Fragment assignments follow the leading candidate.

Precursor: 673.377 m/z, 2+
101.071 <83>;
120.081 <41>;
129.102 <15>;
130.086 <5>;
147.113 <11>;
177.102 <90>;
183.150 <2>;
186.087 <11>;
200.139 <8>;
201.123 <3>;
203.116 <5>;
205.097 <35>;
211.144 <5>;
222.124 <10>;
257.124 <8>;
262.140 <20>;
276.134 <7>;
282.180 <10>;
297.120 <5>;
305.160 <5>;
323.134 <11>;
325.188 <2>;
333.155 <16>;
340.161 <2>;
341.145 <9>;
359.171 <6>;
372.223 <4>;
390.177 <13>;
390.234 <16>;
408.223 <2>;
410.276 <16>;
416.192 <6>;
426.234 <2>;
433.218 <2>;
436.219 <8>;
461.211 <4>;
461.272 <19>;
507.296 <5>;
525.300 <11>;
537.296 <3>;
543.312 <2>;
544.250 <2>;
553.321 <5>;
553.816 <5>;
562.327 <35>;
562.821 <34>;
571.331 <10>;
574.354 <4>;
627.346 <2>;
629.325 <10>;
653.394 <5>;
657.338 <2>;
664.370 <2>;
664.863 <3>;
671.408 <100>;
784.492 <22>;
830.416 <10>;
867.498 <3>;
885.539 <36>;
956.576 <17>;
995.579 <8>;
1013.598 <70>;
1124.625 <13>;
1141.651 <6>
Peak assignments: 671.41 = y6; 177.10 = a2; 101.07 = immonium Q; 1013.60 = y10; 120.08 = immonium F; 885.54 = y8; 205.10 = b2; 562.33 = y11-H2O++; 562.82 = y11-NH3++; 784.49 = y7; 262.14 = y2; 461.27 = y4; 956.58 = y9; 410.28 = int. PLAK; 390.23 = y3; 333.16 = b3; 129.10 = y1-H2O; 1124.63 = y11-NH3; 390.18 = b4; 186.09 = int. QG; 147.11 = y1; 525.30 = int. PLAKD; 571.33 = y11++; 282.18 = int. PLA; 200.14 = int. AK; 257.12 = int. QGA; 995.58 = y10-H2O; 276.13 = int. FQ; 1141.65 = y11; 305.16 = a3; 653.39 = y6-H2O; 211.14 = int. LP; 130.09 = y1-NH3; 372.22 = y3-H2O; 461.21 = b5; 574.35 = y5; 664.86 = prec-NH3++; 183.15 = int. LP-CO; 657.34 = b7-H2O; 664.37 = prec-H2O++; 544.25 = b6-H2O; 433.22 = a5
Putative IDs:
  GFQGATLPLAKDK (near certain, 99%)
Modified residues: none | Chemical formula: C61H100N16O18 | Bond coverage: 11 of 12 | Protein match: beta-glucosidase (CCNA_03149, A0A0H3CBJ4) | Species: Caulobacter vibrioides | Measured neutral mass: 1344.739 Da

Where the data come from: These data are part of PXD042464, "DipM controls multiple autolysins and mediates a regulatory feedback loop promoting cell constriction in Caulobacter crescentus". organism=Caulobacter vibrioides. Conditions of this sample: strain: NA1000 derivative; material: cells; extract: anti-FLAG co-immunoprecipitation after formaldehyde crosslinking. Digestion was done with trypsin. MS/MS on Q Exactive Plus, fragmentation by HCD.